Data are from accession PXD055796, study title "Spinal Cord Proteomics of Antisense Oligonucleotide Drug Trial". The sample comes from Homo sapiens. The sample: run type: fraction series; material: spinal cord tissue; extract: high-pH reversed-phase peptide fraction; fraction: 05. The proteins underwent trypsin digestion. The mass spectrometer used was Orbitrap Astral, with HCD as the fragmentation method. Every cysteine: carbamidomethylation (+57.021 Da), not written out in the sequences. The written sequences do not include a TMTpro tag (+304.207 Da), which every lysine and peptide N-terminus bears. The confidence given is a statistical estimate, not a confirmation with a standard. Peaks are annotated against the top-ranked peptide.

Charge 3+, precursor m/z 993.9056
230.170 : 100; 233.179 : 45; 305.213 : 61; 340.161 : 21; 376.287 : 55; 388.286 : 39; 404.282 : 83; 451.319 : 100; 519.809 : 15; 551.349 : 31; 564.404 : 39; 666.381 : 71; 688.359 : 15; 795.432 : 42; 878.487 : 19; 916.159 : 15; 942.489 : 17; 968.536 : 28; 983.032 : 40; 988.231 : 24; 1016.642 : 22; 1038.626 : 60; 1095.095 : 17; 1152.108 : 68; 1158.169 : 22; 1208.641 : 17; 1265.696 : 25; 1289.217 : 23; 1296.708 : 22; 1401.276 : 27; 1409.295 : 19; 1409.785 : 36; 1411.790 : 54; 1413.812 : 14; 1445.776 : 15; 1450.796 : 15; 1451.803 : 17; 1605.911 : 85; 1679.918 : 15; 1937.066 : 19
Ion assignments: 451.319 (y1+ +K) | 564.404 (y2+ +I) | 1016.642 (y6+) | 1296.708 (y8+ +E[+21.9819]E) | 1605.911 (y11+ +PLV) | 404.282 (b1+ +V) | 551.349 (b2+ +F) | 666.381 (b3+ +D) | 942.489 (b5+ +EF) | 1095.095 (b13++) | 1152.108 (b14++ +N) | 1208.641 (b15++ +L) | 376.287 (a1+) | 988.231 (p-NH3+++) | 340.161 (internal PQN) | 305.213 (tag ion)
Rank 1: VFDEFKPLVEEPQNLIK with a sodium ion in place of a proton (+21.982 Da); the site is not settled (90%)
Protein match: Albumin (ALB, P02768)
Protein's organism: Homo sapiens
Observed mass: 2978.695 Da